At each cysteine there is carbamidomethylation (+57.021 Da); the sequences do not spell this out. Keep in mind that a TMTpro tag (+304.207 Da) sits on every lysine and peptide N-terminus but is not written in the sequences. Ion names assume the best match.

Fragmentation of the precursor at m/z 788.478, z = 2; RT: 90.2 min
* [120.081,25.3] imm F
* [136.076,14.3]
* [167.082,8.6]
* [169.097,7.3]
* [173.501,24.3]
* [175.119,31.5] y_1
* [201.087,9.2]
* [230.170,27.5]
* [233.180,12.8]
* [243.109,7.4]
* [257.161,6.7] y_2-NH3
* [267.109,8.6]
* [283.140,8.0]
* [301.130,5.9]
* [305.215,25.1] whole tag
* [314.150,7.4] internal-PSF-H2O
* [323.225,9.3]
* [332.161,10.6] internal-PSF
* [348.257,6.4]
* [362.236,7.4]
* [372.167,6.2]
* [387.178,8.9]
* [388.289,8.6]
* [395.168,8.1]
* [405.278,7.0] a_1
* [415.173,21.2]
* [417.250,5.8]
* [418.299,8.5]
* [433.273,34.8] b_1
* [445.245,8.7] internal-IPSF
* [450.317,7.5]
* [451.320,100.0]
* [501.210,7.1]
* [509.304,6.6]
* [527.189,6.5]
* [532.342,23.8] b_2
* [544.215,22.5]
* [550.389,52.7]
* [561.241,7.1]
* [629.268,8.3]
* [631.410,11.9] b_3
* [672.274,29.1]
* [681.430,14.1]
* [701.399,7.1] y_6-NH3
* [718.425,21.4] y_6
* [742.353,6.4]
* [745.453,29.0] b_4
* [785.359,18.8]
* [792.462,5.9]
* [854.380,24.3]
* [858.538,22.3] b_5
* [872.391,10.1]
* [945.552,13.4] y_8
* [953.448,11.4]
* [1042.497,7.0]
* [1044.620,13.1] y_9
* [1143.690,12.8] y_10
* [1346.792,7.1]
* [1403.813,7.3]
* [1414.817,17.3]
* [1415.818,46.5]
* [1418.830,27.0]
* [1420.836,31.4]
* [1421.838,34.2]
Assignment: QVVNIPSFIVR [99%]
Mods: only the fixed ones | Formula: C67[13C]7H123N17[15N]2O18 | Monoisotopic mass: 1574.9469 Da | Precursor neutral mass: 1574.941 Da | Order taken from the database: P6-V10

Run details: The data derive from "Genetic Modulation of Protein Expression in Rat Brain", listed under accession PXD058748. Source organism: Rattus norvegicus. Proteins were cut into peptides with trypsin. Instrument = Orbitrap Fusion; fragmentation = HCD.